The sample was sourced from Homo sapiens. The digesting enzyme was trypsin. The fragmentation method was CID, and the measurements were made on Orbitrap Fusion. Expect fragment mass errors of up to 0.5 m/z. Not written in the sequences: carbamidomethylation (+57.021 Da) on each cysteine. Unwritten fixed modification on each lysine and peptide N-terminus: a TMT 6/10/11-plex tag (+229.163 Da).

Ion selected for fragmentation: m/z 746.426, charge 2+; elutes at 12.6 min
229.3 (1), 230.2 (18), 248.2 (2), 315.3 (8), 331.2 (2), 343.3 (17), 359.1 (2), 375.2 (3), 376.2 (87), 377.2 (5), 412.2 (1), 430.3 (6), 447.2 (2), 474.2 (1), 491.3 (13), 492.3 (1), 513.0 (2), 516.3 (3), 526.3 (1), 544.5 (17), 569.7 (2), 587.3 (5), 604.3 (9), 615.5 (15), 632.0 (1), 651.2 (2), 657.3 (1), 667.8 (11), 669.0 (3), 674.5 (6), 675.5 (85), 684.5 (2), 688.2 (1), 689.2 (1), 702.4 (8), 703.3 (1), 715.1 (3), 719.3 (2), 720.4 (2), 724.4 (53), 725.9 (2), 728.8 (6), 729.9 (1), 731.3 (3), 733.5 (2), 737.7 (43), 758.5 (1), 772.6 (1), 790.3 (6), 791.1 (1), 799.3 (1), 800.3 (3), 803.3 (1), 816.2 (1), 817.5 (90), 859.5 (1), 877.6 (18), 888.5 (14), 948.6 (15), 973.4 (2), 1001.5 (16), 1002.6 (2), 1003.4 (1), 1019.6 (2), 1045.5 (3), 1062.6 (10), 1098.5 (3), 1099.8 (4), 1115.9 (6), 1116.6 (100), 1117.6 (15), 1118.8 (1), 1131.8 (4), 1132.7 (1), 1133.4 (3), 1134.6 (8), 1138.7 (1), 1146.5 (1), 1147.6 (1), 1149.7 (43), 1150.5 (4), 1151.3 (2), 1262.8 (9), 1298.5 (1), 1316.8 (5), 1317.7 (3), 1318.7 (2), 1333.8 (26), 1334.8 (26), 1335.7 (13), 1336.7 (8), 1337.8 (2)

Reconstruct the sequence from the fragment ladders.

The precursor ion (m/z 746.426, charge 2+) has a neutral mass of 1490.837 Da.

For the y series, read from the C-terminus and start from water plus a proton (19.018):
y1 376.2: +357.2 = K(+229.16)
y2 491.3: +115.1 = D
y3 604.3: +113.0 = L/I
y4 675.5: +71.2 = A
y5 790.3: +114.8 = D
y6 877.6: +87.3 = S
y7 948.6: +71.0 = A
y8 1062.6: +114.0 = N
y9 1149.7: +87.1 = S
MH+ minus the last y ion: 342.1 = L/I with the terminal +229.16

Stepping through the b ions from the N-terminus, beginning from a proton (1.007):
b1 343.3: +342.3 = L/I with the terminal +229.16
b2 430.3: +87.0 = S
b3 544.5: +114.2 = N
b4 615.5: +71.0 = A
b5 702.4: +86.9 = S
b6 817.5: +115.1 = D
b7 888.5: +71.0 = A
b8 1001.5: +113.0 = L/I
b9 1116.6: +115.1 = D
Last b ion to whole peptide (MH+, less water): 357.2 = K(+229.16)

The match is the peptide ISNASDALDK. Its calculated mass is 1490.835 Da. The ladders do not distinguish L from I.

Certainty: 99%
Annotation:
  376.2 y1
  491.3 y2
  604.3 y3
  675.5 y4
  790.3 y5
  877.6 y6
  948.6 y7
  1062.6 y8
  1149.7 y9
  343.3 b1
  430.3 b2
  544.5 b3
  615.5 b4
  702.4 b5
  817.5 b6
  888.5 b7
  1001.5 b8
  1116.6 b9
  1045.5 y8-NH3
  1131.8 y9-H2O
  800.3 b6-NH3
  1098.5 b9-H2O
  315.3 a1
  516.3 a3
  674.5 a5
  737.7 precursor-H2O^2+
  377.2 y1 isotope
  492.3 y2 isotope
  703.3 b5 isotope
  791.1 y5 isotope
  1002.6 b8 isotope
  1117.6 b9 isotope
  1150.5 y9 isotope